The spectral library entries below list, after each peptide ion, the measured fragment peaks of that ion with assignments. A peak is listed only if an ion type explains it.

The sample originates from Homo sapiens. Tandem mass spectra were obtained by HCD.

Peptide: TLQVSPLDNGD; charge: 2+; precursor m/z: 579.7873
134.045 256 y1
172.072 81 NG internal
173.056 74 y2-H2O
183.150 173 PL-CO internal
185.092 69 SP internal
187.145 999 a2
191.067 377 y2
200.140 147 QV-CO internal
211.145 123 PL internal
215.140 493 b2
228.135 190 QV internal
230.078 153 DN internal
242.150 165 LQ internal
284.161 62 VSP internal
287.099 120 y3-H2O
288.083 187 y3-NH3
297.156 152 QVS-H2O internal
298.177 109 SPL internal
305.110 110 y3
315.167 150 QVS internal
325.188 65 b3-H2O
326.171 377 b3-NH3
343.198 836 b3
402.126 149 y4-H2O
403.110 184 y4-NH3
412.220 95 QVSP internal
413.203 240 SPLD internal
414.272 59 a4
420.137 68 y4
440.213 146 PLDN internal
442.267 235 b4
497.238 103 PLDNG internal
511.289 147 b5-H2O
516.195 84 y5-NH3
529.299 201 b5
612.264 213 y6-H2O
613.249 541 y6-NH3
626.352 95 b6
630.274 580 y6
699.296 130 y7-H2O
700.282 234 y7-NH3
717.307 203 y7
Estimated probability: 0.99

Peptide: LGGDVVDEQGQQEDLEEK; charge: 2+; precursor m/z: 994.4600
258.147 132 y2-H2O
276.157 131 y2
329.148 249 GGDV internal
343.162 753 b4
405.199 195 y3
414.236 681 a5
424.219 218 b5-H2O
442.229 573 b5
513.305 257 a6
518.283 231 y4
541.299 197 b6
633.309 247 y5
762.354 178 y6
1075.484 853 y9
1332.606 494 y11
1447.632 999 y12
1546.678 580 y13
Estimated probability: 0.99